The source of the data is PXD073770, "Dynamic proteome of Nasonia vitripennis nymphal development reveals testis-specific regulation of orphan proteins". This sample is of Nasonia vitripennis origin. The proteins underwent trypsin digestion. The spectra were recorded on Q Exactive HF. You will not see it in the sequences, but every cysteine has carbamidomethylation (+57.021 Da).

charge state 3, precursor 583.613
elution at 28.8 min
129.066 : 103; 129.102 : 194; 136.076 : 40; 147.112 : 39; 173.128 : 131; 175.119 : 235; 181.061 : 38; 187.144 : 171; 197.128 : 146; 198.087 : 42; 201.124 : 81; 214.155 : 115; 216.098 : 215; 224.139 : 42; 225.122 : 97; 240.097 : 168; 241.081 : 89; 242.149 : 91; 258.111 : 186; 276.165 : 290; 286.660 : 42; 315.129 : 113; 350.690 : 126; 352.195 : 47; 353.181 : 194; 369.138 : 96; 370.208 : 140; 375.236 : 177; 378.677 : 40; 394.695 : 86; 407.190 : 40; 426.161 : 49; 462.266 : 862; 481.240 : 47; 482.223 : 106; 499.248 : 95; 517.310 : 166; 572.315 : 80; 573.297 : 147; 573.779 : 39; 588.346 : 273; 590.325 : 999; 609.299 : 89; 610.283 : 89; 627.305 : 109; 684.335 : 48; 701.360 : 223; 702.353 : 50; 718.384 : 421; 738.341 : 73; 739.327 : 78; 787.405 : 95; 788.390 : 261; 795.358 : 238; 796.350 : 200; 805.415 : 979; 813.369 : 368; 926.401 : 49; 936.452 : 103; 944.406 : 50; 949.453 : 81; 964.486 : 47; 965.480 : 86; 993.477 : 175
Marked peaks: y1 175.119 | y2 276.165 | y3 375.236 | y4 462.266 | y5 590.325 | y6 718.384 | y7 805.415 | y8 936.452 | y9 993.477 | b2 242.149 | b3 370.208 | b4 499.248 | b5 627.305 | b7 813.369 | b8 944.406 | y5-H2O 572.315 | y5-NH3 573.297 | y5-H2O 2+ 286.660 | y6-NH3 701.360 | y6-H2O 2+ 350.690 | y7-H2O 787.405 | y7-NH3 788.390 | y7-NH3 2+ 394.695 | b2-H2O 224.139 | b2-NH3 225.122 | b3-H2O 352.195 | b3-NH3 353.181 | b4-H2O 481.240 | b4-NH3 482.223 | b5-H2O 609.299 | b5-NH3 610.283 | b6-H2O 738.341 | b6-NH3 739.327 | b7-H2O 795.358 | b7-NH3 796.350 | b8-H2O 926.401 | a2 214.155 | int(VT-CO) 173.128 | int(SQ-H2O) 198.087 | int(VT) 201.124 | int(SQ) 216.098 | int(QEG) 315.129
Peptide: QLQEQEGMSQQSVTR
Est. probability: 0.99
Elemental formula: C69H117N23O28S
Explained intensity: 79%
Bond coverage: 13 of 14
Species: Nasonia vitripennis
Observed mass: 1747.817 Da